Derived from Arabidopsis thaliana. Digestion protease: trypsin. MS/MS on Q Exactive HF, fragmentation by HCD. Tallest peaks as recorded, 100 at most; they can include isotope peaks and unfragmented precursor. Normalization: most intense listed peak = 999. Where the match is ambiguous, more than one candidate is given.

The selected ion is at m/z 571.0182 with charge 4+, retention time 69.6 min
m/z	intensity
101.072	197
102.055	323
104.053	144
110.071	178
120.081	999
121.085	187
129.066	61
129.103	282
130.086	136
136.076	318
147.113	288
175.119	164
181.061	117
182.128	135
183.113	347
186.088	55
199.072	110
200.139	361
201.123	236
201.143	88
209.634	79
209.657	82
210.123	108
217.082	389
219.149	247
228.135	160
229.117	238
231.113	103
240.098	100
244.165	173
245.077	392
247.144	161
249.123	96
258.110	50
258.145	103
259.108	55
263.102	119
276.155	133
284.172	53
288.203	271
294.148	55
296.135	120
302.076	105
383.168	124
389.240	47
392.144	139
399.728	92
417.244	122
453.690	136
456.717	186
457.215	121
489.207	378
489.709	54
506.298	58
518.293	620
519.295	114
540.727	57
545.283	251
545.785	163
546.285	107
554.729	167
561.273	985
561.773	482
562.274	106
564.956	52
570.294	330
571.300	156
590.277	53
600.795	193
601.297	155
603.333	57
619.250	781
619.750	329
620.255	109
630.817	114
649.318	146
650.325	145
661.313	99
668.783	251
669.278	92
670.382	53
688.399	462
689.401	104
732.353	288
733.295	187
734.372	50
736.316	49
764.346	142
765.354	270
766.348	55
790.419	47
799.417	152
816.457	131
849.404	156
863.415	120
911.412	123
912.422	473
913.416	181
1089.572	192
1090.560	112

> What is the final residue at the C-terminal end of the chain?
Arginine [R].

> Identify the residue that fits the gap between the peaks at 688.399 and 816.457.
The observed gap, 128.058, agrees with the residue mass of glutamine (Q), 128.059.

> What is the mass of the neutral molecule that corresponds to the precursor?
The calculation (m/z − 1.00728) × 4 returns 2280.044 Da.

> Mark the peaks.
101.07: imm. Q, 102.06: imm. E, 104.05: imm. M, 110.07: imm. H, 175.12: y1, 288.20: y2, 296.14: b3, 383.17: b4, 399.73: y7-18^2, 417.24: y3, 453.69: b9^2, 489.21: b10^2, 489.71: b10^2 iso1, 518.29: y4, 519.30: y4 iso1, 554.73: b11^2, 619.25: b12^2, 619.75: b12^2 iso1, 620.26: b12^2 iso2, 668.78: b13^2, 670.38: y6-18, 688.40: y6, 689.40: y6 iso1, 816.46: y7

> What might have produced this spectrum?
SAHSPSSHDAMEVEQGLTELR 0.99

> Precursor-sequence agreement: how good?
From the calculated m/z, 571.0183, an error of -0.2 ppm follows.

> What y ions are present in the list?
y1, y2, y3, y4, y6 and y7.

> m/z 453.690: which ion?
Ion: b9^2. m/z: 453.690. Corresponds to the first 9 residues (SAHSPSSHD), charge 2+.

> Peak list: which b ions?
b3, b4, b9, b10, b11, b12 and b13.